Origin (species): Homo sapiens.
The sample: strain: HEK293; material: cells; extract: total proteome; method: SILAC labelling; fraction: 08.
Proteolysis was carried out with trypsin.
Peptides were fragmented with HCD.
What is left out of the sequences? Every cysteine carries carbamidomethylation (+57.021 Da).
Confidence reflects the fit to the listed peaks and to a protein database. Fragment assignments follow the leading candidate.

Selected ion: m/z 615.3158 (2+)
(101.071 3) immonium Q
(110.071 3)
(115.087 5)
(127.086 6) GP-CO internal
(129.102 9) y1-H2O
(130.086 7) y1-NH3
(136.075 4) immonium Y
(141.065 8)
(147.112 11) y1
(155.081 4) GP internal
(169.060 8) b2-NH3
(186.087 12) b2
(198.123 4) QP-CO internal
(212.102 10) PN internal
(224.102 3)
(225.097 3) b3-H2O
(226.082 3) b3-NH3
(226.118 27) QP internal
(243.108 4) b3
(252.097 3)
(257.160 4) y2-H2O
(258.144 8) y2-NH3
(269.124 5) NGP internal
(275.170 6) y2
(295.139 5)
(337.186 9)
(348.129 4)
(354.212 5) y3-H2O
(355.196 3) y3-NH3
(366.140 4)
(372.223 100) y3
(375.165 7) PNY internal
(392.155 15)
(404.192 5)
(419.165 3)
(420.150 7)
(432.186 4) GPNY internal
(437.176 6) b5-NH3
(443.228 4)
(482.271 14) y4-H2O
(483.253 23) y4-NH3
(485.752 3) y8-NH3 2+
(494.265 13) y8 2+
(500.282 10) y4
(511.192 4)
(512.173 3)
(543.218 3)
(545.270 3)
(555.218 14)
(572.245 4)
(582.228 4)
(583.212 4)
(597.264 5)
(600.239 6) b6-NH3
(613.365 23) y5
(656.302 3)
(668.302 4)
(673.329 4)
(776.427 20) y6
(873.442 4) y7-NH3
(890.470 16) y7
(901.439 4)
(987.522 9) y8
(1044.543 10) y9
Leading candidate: ANGPNYIQPQK
How sure: very strong
Molecular formula: C54H84N16O17; Monoisotopic mass: 1228.6200 Da; Share of listed intensity explained: 76%; Protein: Nucleolar protein 8 (NOL8, Q76FK4); Position in protein: 636-646; Protein's organism: Homo sapiens; Order not fixed by the main ion series: A1-N2